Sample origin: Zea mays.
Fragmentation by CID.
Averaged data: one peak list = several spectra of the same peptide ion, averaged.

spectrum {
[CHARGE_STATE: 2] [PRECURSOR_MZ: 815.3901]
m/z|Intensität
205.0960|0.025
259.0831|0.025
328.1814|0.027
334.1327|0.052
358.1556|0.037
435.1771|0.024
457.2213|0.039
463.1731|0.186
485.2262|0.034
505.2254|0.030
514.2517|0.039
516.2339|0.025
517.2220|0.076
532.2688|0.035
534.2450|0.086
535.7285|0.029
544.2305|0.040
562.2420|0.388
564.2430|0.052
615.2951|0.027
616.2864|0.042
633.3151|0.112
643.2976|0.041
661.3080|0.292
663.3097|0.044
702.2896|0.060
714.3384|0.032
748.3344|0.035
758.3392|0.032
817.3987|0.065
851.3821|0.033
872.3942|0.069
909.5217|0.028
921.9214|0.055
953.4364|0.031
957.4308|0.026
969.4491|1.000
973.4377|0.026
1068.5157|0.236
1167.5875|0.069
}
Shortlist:
1. GFEEVVPGIC(cam)YGFR (prob. 0.99)
PTMs: carbamidomethylation on C10
Calculated mass: 1628.7657 Da
Share of listed intensity explained: 79%
Backbone bonds with an ion: 7 of 13
Ion assignments: 702.29 is y5; 872.39 is y7; 969.45 is y8; 485.23 is y8²⁺; 1068.52 is y9; 1167.59 is y10; 205.10 is b2; 334.13 is b3; 463.17 is b4; 562.24 is b5; 661.31 is b6; 544.23 is b5-H2O; 643.30 is b6-H2O; 435.18 is a4; 534.25 is a5; 633.32 is a6; 328.18 is internal-EVV; 358.16 is internal-EEV; 457.22 is internal-EEVV; 505.23 is internal-FEEV